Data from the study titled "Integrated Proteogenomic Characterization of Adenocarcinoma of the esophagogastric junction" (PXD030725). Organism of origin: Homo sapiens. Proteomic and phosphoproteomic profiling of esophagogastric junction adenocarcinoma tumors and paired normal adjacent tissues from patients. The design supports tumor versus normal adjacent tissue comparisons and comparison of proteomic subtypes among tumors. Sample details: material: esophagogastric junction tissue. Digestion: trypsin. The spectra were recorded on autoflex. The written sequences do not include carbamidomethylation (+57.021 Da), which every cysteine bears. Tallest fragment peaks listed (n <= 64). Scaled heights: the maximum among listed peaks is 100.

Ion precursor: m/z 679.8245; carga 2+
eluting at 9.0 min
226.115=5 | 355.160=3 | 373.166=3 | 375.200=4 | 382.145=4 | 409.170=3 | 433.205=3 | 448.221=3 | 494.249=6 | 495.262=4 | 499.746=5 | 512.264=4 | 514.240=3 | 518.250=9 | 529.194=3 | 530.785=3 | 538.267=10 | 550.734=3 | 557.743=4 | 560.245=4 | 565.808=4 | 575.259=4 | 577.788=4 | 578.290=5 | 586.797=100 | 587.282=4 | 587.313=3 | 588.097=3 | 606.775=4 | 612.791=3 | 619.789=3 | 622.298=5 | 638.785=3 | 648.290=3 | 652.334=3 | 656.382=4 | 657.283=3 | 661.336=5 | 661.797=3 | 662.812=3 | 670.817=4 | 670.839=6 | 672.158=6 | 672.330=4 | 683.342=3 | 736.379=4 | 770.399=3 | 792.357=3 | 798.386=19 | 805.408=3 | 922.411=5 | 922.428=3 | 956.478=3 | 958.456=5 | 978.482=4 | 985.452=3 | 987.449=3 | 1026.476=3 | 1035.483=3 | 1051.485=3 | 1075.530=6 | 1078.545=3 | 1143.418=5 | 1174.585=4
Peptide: GEPPHSELHPMK - confident
Elemental formula: C59H91N17O18S
Calculated monoisotopic mass: 1357.6449 Da
Precursor mass error: -7.7 ppm
Backbone bonds with an ion: 6 of 11
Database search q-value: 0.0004
Species: Homo sapiens
Residues the ladder does not order: G1-E2, H5-L8, P10-M11
Peak identities:
375.200: y3 +PMK
512.264: y4 +H
978.482: y8
1075.530: y9 +P
538.267: y9^2
586.797: y10^2 +P
606.775: b11^2
494.249: y4-18
736.379: y6-18
577.788: y10-18^2
578.290: y10-17^2
670.817: parent-18^2